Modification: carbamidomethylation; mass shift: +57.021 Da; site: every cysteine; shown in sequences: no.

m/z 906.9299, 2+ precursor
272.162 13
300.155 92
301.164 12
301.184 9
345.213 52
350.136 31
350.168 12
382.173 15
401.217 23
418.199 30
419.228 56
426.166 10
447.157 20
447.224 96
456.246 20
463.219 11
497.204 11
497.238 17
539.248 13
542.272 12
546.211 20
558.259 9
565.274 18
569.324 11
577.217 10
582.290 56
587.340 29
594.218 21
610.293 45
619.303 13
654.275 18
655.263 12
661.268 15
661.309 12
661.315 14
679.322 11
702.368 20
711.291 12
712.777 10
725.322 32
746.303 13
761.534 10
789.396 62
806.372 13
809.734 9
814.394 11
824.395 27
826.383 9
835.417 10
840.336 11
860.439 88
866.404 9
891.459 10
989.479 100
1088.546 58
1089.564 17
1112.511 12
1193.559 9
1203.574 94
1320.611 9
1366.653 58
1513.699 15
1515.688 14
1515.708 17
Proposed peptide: ADLFYDVEASDLETPK 0.99
PTMs: none; Formula: C81H121N17O30; Calculated mass: 1811.8465 Da; Mass error: -0.7 ppm; Cleavages seen: 10 of 15; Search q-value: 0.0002
Matched peaks:
ion	m/z
a3	272.162
b3	300.155
y3	345.213
a4	419.228
int. FYD	426.166
b4	447.224
y4-H2O	456.246
int. DLFY	539.248
y5-H2O	569.324
a5	582.290
y5	587.340
b5	610.293
y6	702.368
b6	725.322
y7	789.396
b7-H2O	806.372
y8	860.439
y9	989.479
y10	1088.546
y11	1203.574
y12	1366.653
y13	1513.699

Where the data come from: Species of origin: Ovis aries. The protease here was trypsin. Acquisition was done on timsTOF Pro.